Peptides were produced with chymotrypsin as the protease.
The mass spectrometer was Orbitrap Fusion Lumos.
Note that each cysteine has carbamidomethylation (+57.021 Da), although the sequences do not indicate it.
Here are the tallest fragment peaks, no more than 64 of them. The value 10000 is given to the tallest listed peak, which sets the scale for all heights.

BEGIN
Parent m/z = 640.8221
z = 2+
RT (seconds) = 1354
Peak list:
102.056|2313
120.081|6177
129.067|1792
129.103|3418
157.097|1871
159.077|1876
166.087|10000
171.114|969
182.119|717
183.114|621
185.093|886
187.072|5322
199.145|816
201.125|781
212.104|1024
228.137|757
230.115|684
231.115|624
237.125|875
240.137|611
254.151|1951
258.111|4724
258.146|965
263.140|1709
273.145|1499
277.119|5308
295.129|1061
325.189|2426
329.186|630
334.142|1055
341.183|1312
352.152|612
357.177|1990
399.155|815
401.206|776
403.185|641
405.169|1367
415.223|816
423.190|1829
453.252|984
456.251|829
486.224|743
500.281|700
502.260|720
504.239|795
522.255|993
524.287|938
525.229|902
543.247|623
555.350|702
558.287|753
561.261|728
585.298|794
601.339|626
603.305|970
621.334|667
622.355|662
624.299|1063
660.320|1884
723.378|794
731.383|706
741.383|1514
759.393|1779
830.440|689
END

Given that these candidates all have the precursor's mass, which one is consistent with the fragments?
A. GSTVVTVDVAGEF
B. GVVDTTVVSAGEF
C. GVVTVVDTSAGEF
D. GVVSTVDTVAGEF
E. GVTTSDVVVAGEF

Chosen: E (GVTTSDVVVAGEF). Matched b and y ions: 6 for A, 5 for B, 6 for C, 7 for D and 11 for E.

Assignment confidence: 99%
Fragment annotation: 102.056 = imm E, 120.081 = imm F, 129.067 = internal-AG, 129.103 = a2, 157.097 = b2, 159.077 = internal-GE-CO, 166.087 = y1, 171.114 = internal-VA, 183.114 = internal-VT-H2O, 187.072 = internal-GE, 199.145 = internal-VV, 201.125 = internal-VT, 228.137 = internal-VAG, 240.137 = b3-H2O, 258.111 = internal-AGE, 258.146 = b3, 277.119 = y2-H2O, 295.129 = y2, 334.142 = y3-H2O, 341.183 = b4-H2O, 352.152 = y3, 357.177 = internal-VAGE, 401.206 = internal-SDVV, 403.185 = internal-TSDV, 405.169 = y4-H2O, 423.190 = y4, 504.239 = y5-H2O, 522.255 = y5, 543.247 = b6-H2O, 561.261 = b6, 603.305 = y6-H2O, 621.334 = y6, 660.320 = b7, 741.383 = b8-H2O, 759.393 = b8